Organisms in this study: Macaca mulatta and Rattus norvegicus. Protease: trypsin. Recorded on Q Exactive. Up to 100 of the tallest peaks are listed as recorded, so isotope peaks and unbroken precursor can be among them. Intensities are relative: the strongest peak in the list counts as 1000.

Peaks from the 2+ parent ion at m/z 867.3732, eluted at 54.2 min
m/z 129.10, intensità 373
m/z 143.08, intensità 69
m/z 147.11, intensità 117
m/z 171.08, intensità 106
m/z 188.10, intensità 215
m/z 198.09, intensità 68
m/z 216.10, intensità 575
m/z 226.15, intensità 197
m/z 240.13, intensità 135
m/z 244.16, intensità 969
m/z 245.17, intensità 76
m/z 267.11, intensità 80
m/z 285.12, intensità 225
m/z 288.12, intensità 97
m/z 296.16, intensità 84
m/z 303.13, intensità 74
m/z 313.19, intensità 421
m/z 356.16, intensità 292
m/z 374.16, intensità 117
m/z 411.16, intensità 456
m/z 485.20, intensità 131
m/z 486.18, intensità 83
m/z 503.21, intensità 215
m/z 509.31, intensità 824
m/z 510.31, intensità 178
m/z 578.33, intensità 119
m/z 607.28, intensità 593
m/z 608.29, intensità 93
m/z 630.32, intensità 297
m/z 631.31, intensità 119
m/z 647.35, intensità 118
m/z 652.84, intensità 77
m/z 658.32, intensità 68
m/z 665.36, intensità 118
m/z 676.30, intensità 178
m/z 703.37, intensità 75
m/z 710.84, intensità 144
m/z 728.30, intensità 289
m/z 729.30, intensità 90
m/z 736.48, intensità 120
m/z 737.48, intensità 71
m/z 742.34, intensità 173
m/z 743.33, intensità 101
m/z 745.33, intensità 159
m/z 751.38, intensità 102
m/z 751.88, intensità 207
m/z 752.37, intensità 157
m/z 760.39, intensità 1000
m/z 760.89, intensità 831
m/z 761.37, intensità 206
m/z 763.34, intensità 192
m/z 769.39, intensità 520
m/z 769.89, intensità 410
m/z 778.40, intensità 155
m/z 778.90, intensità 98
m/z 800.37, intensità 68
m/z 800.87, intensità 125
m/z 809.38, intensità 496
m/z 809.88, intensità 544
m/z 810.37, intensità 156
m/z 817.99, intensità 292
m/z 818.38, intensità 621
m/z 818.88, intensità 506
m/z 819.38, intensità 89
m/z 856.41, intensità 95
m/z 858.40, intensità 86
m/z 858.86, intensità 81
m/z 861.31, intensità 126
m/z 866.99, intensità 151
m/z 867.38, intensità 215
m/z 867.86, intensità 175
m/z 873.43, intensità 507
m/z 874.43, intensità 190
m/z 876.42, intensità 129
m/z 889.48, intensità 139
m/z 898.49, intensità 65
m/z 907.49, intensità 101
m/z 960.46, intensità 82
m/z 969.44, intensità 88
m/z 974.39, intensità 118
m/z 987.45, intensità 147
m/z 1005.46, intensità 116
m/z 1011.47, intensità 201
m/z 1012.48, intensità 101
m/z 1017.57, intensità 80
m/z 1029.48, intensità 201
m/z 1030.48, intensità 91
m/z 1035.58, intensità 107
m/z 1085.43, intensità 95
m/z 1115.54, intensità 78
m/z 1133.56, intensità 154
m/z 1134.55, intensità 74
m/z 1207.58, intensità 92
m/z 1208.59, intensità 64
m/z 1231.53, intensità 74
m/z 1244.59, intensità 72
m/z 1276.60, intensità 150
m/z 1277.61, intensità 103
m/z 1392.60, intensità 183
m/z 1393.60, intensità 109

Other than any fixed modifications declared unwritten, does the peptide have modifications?
Yes, it is modified: phosphorylation on S10 and phosphorylation on S13.

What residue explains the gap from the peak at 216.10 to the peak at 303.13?
The difference is 87.03, which corresponds to serine (S), residue mass 87.03.

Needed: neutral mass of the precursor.
M = (m/z − 1.00728) × 2 = 1732.732 Da.

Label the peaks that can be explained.
  129.10 y1-H2O
  147.11 y1
  188.10 a2
  198.09 b2-H2O
  216.10 b2
  226.15 y2-H2O
  244.16 y2
  245.17 y2 isotope
  285.12 b3-H2O
  288.12 internal SAE
  303.13 b3
  313.19 y3-H3PO4
  356.16 b4-H2O
  374.16 b4
  411.16 y3
  485.20 b5-H2O
  486.18 b5-NH3
  503.21 b5
  509.31 y5-H3PO4
  510.31 y5-H3PO4 isotope
  607.28 y5
  608.29 y5 isotope
  676.30 y6-H3PO4
  710.84 y13-H3PO4++
  742.34 b7-H2O
  745.33 b14-H3PO4++
  763.34 y7-H3PO4
  818.38 parent-H3PO4++
  818.88 parent-H3PO4++ isotope
  819.38 parent-H3PO4++ 2nd isotope
  856.41 b8-NH3
  858.86 parent-NH3++
  861.31 y7
  867.38 parent++
  873.43 b8
  874.43 b8 isotope
  876.42 y8-H3PO4
  960.46 b9
  974.39 y8
  1005.46 y9-H3PO4
  1029.48 b10-H3PO4
  1030.48 b10-H3PO4 isotope
  1085.43 y9-H2O
  1133.56 y10-H3PO4
  1231.53 y10
  1392.60 b13-H3PO4
  1393.60 b13-H3PO4 isotope

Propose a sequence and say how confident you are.
NTSAEKELSS[+79.9663]PVS[+79.9663]PK (0.99)

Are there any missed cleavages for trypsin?
1 skipped, after K6.

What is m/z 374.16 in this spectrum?
The ion observed at m/z 374.16 is b4. It represents the first 4 residues (NTSA), charge 1+.

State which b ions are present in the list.
b2, b3, b4, b5, b8 and b9.